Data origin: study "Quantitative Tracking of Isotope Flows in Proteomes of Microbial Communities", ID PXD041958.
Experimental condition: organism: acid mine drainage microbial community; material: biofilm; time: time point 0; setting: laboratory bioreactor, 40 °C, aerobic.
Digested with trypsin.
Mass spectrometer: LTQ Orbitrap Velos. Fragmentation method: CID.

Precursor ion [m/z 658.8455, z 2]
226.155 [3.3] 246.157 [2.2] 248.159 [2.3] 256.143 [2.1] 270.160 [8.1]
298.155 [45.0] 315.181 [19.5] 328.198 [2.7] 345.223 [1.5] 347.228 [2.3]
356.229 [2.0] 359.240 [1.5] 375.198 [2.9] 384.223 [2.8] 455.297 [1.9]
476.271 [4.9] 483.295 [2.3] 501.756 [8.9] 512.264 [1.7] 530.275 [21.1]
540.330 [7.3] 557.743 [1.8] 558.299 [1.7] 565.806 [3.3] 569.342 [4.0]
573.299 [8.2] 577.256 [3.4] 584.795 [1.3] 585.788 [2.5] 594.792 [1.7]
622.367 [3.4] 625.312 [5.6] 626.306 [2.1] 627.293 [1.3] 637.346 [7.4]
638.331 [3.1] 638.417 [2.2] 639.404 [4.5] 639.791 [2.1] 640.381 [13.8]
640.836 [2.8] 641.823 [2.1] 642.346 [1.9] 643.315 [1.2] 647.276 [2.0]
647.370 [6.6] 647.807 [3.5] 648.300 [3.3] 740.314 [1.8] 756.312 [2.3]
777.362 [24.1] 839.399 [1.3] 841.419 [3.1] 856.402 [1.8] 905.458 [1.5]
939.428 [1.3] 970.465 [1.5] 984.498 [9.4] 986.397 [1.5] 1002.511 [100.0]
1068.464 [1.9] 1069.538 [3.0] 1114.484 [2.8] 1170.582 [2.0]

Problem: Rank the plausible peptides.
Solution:
  WKPKN(+0.98)GEEVTK - 98%

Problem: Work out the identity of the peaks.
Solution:
248.159 y2
347.228 y3
476.271 y4
777.362 y7
905.458 y8
1002.511 y9
501.756 y9++
565.806 y10++
315.181 b2
540.330 b4
841.419 b7
970.465 b8
1069.538 b9
1170.582 b10
585.788 b10++
984.498 y9-H2O
298.155 b2-NH3
637.346 b5-H2O
638.331 b5-NH3
226.155 internal-KP

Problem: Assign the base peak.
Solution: m/z 1002.511 corresponds to y9, i.e. the last 9 residues (PKNGEEVTK), charge 1+.

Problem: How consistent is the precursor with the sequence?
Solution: The m/z calculates to 658.8459, so the error is -0.6 ppm.